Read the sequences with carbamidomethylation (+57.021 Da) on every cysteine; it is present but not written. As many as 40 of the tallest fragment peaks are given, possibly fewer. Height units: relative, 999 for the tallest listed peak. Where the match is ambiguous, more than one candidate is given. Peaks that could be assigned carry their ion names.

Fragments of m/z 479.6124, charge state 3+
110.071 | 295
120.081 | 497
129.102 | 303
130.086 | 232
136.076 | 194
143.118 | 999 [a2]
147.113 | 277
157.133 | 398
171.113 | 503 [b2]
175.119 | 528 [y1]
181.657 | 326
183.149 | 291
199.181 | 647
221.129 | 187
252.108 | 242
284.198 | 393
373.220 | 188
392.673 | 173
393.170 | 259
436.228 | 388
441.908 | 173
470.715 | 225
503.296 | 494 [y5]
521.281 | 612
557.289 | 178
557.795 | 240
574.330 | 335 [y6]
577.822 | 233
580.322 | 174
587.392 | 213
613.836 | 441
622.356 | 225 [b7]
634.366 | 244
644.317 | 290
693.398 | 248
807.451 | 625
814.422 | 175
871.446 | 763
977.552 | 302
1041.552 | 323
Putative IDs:
* GLPPIGSGLAAGTGIR: highly likely, 90%
PTMs: none
Elemental formula: C63H109N19O19
Calculated mass: 1435.8147 Da
Precursor error: +0.5 ppm
Matched intensity: 22%
Bonds covered: 5 of 15
Protein's organism: Mycobacterium tuberculosis
Neutral mass: 1435.815 Da

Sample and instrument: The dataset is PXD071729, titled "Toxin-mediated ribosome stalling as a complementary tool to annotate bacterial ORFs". The sample was sourced from Mycobacterium tuberculosis H37Rv. The enzyme used for digestion was trypsin. Source instrument: Orbitrap Eclipse.